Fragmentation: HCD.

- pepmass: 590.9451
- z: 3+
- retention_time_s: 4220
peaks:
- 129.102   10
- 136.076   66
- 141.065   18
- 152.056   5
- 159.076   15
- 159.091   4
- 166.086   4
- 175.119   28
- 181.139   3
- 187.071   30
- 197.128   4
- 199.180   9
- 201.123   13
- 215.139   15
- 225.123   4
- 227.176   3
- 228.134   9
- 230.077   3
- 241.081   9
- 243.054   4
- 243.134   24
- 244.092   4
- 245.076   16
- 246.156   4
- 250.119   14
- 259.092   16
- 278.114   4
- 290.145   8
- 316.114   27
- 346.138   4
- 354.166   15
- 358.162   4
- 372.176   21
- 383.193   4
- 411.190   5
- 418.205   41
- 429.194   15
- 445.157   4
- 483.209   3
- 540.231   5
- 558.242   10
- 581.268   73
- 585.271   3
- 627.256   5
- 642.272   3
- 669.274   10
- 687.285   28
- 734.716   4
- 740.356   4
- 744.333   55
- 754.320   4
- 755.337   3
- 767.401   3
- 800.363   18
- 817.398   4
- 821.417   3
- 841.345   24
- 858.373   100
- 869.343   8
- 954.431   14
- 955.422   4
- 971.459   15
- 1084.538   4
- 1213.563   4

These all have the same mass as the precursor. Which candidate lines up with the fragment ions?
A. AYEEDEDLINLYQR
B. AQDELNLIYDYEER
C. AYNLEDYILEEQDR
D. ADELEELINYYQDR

(D)
Match counts for b and y ions: 1 for A, 1 for B, 3 for C and 14 for D.

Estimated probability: 0.99
Explained peaks: 136.08 Imm-Y | 159.08 a_2 | 175.12 y_1 | 187.07 b_2 | 199.18 internal LI-CO | 215.14 internal EL-CO | 225.12 internal EL-H2O | 227.18 internal LI | 228.13 internal IN | 241.08 internal EE-H2O | 243.13 internal EL | 244.09 internal QD | 245.08 internal DE | 250.12 internal NY-CO | 259.09 internal EE | 278.11 internal NY | 290.15 y_2 | 316.11 b_3 | 354.17 internal ELE-H2O | 358.16 internal DEL | 372.18 internal ELE | 411.19 b_4-H2O | 418.21 y_3 | 429.19 b_4 | 540.23 b_5-H2O | 558.24 b_5 | 581.27 y_4 | 585.27 precursor-NH3^3 | 669.27 b_6-H2O | 687.29 b_6 | 744.33 y_5 | 800.36 b_7 | 841.35 y_6-NH3 | 858.37 y_6 | 954.43 y_7-NH3 | 971.46 y_7 | 1084.54 y_8